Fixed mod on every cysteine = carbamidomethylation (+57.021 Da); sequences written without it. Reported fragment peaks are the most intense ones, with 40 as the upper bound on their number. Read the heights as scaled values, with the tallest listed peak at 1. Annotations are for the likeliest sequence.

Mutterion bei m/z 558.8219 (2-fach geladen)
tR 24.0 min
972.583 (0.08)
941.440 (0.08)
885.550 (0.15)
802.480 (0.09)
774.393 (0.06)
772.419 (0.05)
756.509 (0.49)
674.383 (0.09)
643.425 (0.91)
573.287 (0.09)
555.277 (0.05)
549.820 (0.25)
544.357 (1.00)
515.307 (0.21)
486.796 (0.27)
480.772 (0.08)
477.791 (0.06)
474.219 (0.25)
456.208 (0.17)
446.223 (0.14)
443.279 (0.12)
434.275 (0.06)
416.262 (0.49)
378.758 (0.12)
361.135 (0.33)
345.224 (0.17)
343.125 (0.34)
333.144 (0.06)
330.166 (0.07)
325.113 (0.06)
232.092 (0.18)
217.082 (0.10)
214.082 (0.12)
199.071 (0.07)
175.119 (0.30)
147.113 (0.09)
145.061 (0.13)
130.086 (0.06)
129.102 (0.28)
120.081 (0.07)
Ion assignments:
544.357	y5
643.425	y6
416.262	y4
756.509	y7
343.125	b4-H2O
361.135	b4
175.119	y1
486.796	y9++
549.820	parent-H2O++
474.219	b5
515.307	y10++
232.092	b3
345.224	y3
456.208	b5-H2O
885.550	y8
446.223	a5
145.061	b2
443.279	y8++
378.758	y7++
214.082	b3-H2O
217.082	int(SE)
573.287	b6
972.583	y9
199.071	int(SE-H2O)
330.166	int(SEL)
434.275	y8-H2O++
477.791	y9-H2O++
555.277	b6-H2O
772.419	b8
Interpretation: SGSELVKAGLR, probability 99%
PTMs: none
Error: -0.6 ppm
Backbone bonds with an ion: 9 of 10
Order not shown by the fragments: G9-L10

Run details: The sample: run type: standard. Note that fragmentation was by HCD. No biological sample was used; the peptides were synthesised.